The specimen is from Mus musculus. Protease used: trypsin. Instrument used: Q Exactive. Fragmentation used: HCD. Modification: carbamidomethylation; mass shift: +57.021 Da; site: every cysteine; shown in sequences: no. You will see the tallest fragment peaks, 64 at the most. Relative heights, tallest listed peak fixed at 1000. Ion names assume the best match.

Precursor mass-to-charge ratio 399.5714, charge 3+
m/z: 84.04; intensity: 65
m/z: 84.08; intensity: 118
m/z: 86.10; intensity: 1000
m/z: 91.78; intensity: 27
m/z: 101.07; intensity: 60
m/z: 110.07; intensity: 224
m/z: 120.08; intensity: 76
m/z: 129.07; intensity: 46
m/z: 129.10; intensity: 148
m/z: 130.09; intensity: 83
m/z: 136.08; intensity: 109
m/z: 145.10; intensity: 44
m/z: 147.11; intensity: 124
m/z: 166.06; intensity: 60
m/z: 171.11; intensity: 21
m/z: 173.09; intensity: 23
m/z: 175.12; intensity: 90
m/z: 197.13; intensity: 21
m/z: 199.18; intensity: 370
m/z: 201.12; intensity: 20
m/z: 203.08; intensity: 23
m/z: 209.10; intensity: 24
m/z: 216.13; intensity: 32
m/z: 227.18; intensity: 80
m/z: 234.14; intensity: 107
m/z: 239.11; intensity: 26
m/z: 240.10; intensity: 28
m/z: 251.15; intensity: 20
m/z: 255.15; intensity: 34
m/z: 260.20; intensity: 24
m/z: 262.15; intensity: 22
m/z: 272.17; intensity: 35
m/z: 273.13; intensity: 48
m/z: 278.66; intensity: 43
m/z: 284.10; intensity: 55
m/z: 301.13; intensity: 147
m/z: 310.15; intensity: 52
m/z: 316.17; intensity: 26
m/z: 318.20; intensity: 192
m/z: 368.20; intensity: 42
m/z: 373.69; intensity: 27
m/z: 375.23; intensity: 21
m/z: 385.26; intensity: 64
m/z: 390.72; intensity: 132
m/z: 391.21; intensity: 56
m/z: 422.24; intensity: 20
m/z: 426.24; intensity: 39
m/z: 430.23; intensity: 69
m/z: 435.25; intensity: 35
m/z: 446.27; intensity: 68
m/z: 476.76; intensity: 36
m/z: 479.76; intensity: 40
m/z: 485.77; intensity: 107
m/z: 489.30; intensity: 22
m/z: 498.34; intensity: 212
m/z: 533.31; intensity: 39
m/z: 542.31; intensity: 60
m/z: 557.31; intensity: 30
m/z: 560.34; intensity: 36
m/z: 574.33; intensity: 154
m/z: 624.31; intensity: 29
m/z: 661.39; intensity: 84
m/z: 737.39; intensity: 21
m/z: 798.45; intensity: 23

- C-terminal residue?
  K, that is, lysine.

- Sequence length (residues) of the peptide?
  Residues: 12.

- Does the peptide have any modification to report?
  None.

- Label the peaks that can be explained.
  m/z 147.11: y1
m/z 234.14: y2
m/z 489.30: y5
m/z 560.34: y6
m/z 661.39: y7
m/z 798.45: y8
m/z 435.25: y9²⁺
m/z 485.77: y10²⁺
m/z 542.31: y11²⁺
m/z 227.18: b2
m/z 129.10: y1-H2O
m/z 130.09: y1-NH3
m/z 216.13: y2-H2O
m/z 201.12: y4-NH3²⁺
m/z 390.72: y8-H2O²⁺
m/z 391.21: y8-NH3²⁺
m/z 426.24: y9-H2O²⁺
m/z 476.76: y10-H2O²⁺
m/z 533.31: y11-H2O²⁺
m/z 199.18: a2
m/z 145.10: int(TA-CO)
m/z 173.09: int(TA)
m/z 209.10: int(AH)
m/z 239.11: int(HT)
m/z 310.15: int(TAH)
m/z 84.08: imm K-NH3
m/z 86.10: imm L/I
m/z 110.07: imm H

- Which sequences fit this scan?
  - LLTAHTAAALSK (99%)